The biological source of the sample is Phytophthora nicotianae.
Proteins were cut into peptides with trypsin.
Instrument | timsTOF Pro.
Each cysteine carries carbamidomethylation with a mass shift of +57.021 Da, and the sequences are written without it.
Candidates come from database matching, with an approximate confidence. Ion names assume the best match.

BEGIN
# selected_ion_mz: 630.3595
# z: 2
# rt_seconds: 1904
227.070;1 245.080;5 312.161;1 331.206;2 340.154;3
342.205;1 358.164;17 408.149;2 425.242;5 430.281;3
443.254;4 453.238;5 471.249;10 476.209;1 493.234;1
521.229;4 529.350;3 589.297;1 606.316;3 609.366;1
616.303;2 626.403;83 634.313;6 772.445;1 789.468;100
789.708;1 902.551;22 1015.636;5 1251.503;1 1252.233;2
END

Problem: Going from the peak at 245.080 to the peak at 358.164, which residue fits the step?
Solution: It works out to 113.084, which fits leucine or isoleucine (L/I) (residue mass 113.084).

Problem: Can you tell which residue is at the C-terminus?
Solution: Arginine, R.

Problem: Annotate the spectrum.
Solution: 789.468 is y7, 626.403 is y6, 902.551 is y8, 358.164 is b3, 471.249 is b4, 634.313 is b5, 1015.636 is y9, 453.238 is b4-H2O, 245.080 is b2, 443.254 is a4, 606.316 is a5, 529.350 is y5, 430.281 is y4, 340.154 is b3-H2O, 616.303 is b5-H2O, 772.445 is y7-NH3, 227.070 is b2-H2O, 342.205 is int DLI

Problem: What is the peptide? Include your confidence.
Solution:
#1 EDLIYPVVVGR	very strong, 99%

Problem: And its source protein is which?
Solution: Annexin (Annexin) Family (AM587_10006581, A0A0W8DM90), residues 114 to 124; number of other genes with the same peptide: 1.

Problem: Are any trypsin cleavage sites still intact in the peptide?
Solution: Zero missed sites.

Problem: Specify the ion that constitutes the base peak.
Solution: The peak at m/z 789.468 belongs to y7, i.e. the last 7 residues (YPVVVGR), charge 1+.

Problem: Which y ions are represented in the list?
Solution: y4, y5, y6, y7, y8 and y9.